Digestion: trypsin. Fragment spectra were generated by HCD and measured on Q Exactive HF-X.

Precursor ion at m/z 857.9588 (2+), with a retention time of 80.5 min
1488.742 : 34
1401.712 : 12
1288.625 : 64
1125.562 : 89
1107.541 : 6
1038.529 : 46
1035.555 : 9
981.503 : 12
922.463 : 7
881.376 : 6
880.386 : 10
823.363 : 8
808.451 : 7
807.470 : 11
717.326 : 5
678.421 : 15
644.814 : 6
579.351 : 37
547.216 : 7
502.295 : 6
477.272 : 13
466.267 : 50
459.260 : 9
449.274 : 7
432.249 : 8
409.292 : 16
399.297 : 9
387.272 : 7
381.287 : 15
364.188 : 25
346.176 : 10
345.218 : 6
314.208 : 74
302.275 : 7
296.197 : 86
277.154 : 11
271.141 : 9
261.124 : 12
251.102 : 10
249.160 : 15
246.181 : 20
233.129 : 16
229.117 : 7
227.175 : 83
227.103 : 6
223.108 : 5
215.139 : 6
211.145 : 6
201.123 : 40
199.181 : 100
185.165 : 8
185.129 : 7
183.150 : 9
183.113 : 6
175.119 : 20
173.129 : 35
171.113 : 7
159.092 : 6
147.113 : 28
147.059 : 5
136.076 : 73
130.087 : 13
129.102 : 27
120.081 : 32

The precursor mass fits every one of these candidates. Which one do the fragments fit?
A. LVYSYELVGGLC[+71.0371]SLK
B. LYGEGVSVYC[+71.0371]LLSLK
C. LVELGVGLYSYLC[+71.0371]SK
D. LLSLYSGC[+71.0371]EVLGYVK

Answer: D (LLSLYSGC[+71.0371]EVLGYVK).

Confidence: fairly confident
Fragment annotation:
129.102: y1-H2O
130.087: y1-NH3
136.076: immonium Y
147.113: y1
171.113: LG internal
173.129: LS-CO internal
183.113: LS-H2O internal
199.181: a2
201.123: LS internal
223.108: YS-CO internal
227.175: b2
229.117: EV internal
246.181: y2
249.160: LY-CO internal
251.102: YS internal
277.154: LY internal
296.197: b3-H2O
314.208: b3
346.176: SLY-H2O internal
364.188: SLY internal
466.267: y4
477.272: LSLY internal
579.351: y5
644.814: y11++
678.421: y6
807.470: y7
981.503: y8
1038.529: y9
1125.562: y10
1288.625: y11
1401.712: y12
1488.742: y13